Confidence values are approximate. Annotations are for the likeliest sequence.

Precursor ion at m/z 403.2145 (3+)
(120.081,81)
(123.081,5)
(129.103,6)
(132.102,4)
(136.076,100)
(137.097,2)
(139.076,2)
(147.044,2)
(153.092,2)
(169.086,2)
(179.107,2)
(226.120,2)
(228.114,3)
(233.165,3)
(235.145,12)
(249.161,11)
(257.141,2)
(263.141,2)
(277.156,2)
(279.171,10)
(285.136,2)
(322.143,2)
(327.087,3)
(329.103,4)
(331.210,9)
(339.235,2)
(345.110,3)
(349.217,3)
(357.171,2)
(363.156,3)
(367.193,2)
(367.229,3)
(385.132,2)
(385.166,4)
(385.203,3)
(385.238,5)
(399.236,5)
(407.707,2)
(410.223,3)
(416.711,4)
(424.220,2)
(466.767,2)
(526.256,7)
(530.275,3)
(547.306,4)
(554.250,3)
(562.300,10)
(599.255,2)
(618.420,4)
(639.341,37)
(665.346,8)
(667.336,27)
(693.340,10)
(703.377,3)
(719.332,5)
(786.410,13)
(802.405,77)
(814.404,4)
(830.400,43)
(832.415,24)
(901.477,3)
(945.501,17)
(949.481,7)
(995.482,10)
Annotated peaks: 120.081 = immonium F, 132.102 = y(1), 136.076 = immonium Y, 235.145 = a(2), 249.161 = internal YL-CO, 257.141 = internal HF-CO, 263.141 = b(2), 277.156 = internal YL, 279.171 = y(2), 285.136 = internal HF, 399.236 = internal LER, 407.707 = y(6)-H2O++, 416.711 = y(6)++, 530.275 = internal LERM, 554.250 = internal ERMH, 562.300 = internal YLER, 703.377 = y(5), 814.404 = y(6)-H2O, 832.415 = y(6), 945.501 = y(7)
What it could be:
  VYLERMHFI, 0.99
Modified residues: none; Chemical formula: C57H86N14O13S; Calculated mass: 1206.6219 Da; Precursor mass error: -0.2 ppm; Backbone bonds with an ion: 5 of 8; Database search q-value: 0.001; Organism: Homo sapiens; Order taken from the database: V1-Y2, R5-H7

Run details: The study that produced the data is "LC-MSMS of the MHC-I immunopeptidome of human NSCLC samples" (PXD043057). The sample was taken from Homo sapiens. Conditions of this sample: material: lung tumor tissue; clinical group: non-small cell lung carcinoma; extract: MHC class I immunoprecipitation (W6/32), eluted peptides. Sample preparation did not include digestion with a protease. Mass spectrometer used: orbitrap.